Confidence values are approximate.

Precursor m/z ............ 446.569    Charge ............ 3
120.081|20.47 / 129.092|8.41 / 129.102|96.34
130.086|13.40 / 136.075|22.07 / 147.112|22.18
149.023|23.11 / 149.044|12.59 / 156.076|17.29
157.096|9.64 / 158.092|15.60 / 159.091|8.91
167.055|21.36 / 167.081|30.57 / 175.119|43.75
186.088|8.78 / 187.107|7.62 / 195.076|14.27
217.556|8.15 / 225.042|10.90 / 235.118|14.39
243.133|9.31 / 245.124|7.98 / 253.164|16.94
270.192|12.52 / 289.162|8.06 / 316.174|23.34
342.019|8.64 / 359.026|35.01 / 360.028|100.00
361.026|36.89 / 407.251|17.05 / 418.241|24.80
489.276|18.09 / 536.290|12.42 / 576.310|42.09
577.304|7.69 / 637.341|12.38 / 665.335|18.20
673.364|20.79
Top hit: LRHEEPSAGVSR (99%)
Matched intensity: 30%; Precursor neutral mass: 1336.685 Da
What each peak is: 158.092 (y1-NH3); 175.119 (y1); 245.124 (y2-NH3); 253.164 (b2-NH3); 270.192 (b2); 407.251 (b3); 418.241 (y4); 489.276 (y5); 536.290 (b4); 576.310 (y6); 637.341 (a5); 665.335 (b5); 673.364 (y7)

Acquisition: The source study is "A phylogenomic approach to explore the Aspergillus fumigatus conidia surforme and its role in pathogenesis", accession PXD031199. Experimental condition: material: conidial surface peptides (trypsin shaving); medium: potato dextrose agar. The digestion used trypsin. Measured on Q Exactive HF.